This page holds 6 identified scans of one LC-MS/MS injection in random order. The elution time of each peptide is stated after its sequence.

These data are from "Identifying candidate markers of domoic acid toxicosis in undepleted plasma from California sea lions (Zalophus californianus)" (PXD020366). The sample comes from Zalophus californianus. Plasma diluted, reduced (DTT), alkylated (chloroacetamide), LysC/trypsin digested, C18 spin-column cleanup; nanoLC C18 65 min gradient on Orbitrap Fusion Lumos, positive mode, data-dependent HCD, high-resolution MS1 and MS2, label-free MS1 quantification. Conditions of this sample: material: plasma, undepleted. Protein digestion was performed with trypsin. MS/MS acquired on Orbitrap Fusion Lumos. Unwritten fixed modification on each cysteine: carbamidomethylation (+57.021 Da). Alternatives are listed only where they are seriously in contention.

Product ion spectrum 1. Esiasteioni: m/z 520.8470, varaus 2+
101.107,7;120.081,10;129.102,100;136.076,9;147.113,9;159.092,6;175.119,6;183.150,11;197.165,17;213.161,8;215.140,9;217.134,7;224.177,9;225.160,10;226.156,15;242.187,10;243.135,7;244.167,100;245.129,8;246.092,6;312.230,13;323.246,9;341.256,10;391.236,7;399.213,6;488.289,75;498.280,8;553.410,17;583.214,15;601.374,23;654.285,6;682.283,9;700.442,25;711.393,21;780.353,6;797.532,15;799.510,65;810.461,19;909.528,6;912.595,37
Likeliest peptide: KLVVLPFPK [99%]
Ions assigned: y1 at 147.11, y2 at 244.17, y3 at 391.24, y4 at 488.29, y5 at 601.37, y6 at 700.44, y7 at 799.51, y8 at 912.60, b2 at 242.19, b3 at 341.26, b5 at 553.41, b7 at 797.53, y1-H2O at 129.10, y2-H2O at 226.16, b2-H2O at 224.18, b2-NH3 at 225.16, b3-H2O at 323.25, a1 at 101.11, int. LV at 213.16, int. PF-CO at 217.13, int. PF at 245.13, int. LVV at 312.23, F immonium at 120.08
RT (min): 49.6

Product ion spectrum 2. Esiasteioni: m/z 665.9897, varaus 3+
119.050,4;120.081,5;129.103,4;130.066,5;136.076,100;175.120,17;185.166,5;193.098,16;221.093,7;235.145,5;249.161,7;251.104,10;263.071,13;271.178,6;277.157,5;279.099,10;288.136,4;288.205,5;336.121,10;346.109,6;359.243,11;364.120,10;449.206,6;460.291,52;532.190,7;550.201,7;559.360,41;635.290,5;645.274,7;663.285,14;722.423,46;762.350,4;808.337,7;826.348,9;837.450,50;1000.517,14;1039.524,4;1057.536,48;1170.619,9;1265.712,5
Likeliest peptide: M[Oxidation]DTWLYLGYDYVTALR [99%]
Ions assigned: y1 at 175.12, y2 at 288.21, y3 at 359.24, y4 at 460.29, y5 at 559.36, y6 at 722.42, y7 at 837.45, y8 at 1000.52, y9 at 1057.54, y10 at 1170.62, b2 at 263.07, b3 at 364.12, b4 at 550.20, b5 at 663.29, b6 at 826.35, y2-NH3 at 271.18, y9-H2O at 1039.52, b3-H2O at 346.11, b4-H2O at 532.19, b5-H2O at 645.27, b6-CH4SO at 762.35, b6-H2O at 808.34, a3 at 336.12, a5 at 635.29, int. GY-CO at 193.10, int. GY at 221.09, int. LY-CO at 249.16, int. YD-CO at 251.10, int. LY at 277.16, int. YD at 279.10, int. TW at 288.14, int. LGYD at 449.21, Y immonium at 136.08
RT (min): 75.2

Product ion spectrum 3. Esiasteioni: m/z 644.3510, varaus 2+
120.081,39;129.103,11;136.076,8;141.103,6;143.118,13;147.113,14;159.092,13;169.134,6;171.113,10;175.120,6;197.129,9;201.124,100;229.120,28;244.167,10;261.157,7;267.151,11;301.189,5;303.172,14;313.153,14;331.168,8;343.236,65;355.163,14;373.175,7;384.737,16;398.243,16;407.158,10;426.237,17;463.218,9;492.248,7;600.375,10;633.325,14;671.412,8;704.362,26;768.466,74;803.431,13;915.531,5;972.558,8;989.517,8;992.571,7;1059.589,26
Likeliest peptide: DISGFPASGIPVK [99%]
Ions assigned: y1 at 147.11, y3 at 343.24, y6 at 600.38, y7 at 671.41, y8 at 768.47, y8²⁺ at 384.74, y9 at 915.53, y10 at 972.56, y11 at 1059.59, b2 at 229.12, b4 at 373.18, y1-H2O at 129.10, b4-H2O at 355.16, a2 at 201.12, int. GI-CO at 143.12, int. PV-CO at 169.13, int. GI at 171.11, int. PV at 197.13, int. PASG at 313.15, int. PASGI at 426.24, F immonium at 120.08
RT (min): 58.7

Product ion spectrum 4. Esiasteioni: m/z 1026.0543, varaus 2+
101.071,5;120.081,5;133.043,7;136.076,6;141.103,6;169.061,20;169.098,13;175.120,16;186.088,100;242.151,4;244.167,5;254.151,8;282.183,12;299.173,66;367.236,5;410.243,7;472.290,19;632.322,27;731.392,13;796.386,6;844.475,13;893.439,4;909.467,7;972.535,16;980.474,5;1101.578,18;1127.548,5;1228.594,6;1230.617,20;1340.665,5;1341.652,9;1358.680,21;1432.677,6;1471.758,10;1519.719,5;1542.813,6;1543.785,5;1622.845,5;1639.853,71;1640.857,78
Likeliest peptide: GQLLPALQEEQLVCPVTR [99%]
Ions assigned: y1 at 175.12, y4 at 472.29, y5 at 632.32, y6 at 731.39, y7 at 844.48, y8 at 972.54, y9 at 1101.58, y10 at 1230.62, y11 at 1358.68, y12 at 1471.76, y13 at 1542.81, y14 at 1639.85, b2 at 186.09, b3 at 299.17, y11-H2O at 1340.67, y11-NH3 at 1341.65, b2-NH3 at 169.06, int. PA-CO at 141.10, int. PA at 169.10, int. QL at 242.15, int. LPA at 282.18, int. PALQ at 410.24, Q immonium at 101.07, C(cam) immonium at 133.04, y14 isotope at 1640.86
RT (min): 67.4

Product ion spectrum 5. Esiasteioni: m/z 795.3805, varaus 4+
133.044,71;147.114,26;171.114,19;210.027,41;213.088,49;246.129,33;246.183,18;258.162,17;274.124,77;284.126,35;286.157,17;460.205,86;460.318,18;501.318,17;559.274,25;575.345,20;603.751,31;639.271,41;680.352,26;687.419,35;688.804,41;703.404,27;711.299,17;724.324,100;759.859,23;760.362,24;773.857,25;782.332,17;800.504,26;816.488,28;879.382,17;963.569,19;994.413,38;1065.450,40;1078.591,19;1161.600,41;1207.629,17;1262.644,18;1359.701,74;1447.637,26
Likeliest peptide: APDAGGCLHADPDLGVLCPTGCQLQDTLVK [99%]
Ions assigned: y1 at 147.11, y2 at 246.18, y4 at 460.32, y5 at 575.35, y6 at 703.40, y7 at 816.49, y10 at 1161.60, y11 at 1262.64, y12 at 1359.70, y12²⁺ at 680.35, b3 at 284.13, b9 at 879.38, b11 at 1065.45, b13²⁺ at 639.27, b15 at 1447.64, b15²⁺ at 724.32, b16²⁺ at 773.86, int. LG at 171.11, int. PD at 213.09, int. CL-CO at 246.13, int. CL at 274.12, C(cam) immonium at 133.04
RT (min): 65.8

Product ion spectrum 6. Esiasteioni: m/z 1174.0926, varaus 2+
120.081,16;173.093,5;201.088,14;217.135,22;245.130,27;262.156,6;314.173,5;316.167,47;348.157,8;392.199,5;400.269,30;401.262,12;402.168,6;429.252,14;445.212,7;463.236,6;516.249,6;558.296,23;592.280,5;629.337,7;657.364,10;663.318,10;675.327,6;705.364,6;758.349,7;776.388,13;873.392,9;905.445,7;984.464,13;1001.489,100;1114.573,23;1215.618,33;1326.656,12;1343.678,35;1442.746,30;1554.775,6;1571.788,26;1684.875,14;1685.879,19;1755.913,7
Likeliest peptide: AEFPFALEVQTLPQTCDRPK [99%]
Ions assigned: y3 at 400.27, y5 at 675.33, y8 at 1001.49, y9 at 1114.57, y10 at 1215.62, y11 at 1343.68, y12 at 1442.75, y14 at 1684.88, y15 at 1755.91, b2 at 201.09, b3 at 348.16, b4 at 445.21, b5 at 592.28, b6 at 663.32, b8 at 905.45, y8-NH3 at 984.46, y11-NH3 at 1326.66, a2 at 173.09, int. FP-CO at 217.14, int. FP at 245.13, int. ALE at 314.17, int. PFA at 316.17, int. FPF at 392.20, int. PFAL at 429.25, int. FPFA at 463.24, int. PFALE at 558.30, int. PFALEV at 657.36, F immonium at 120.08, y14 isotope at 1685.88
RT (min): 66.0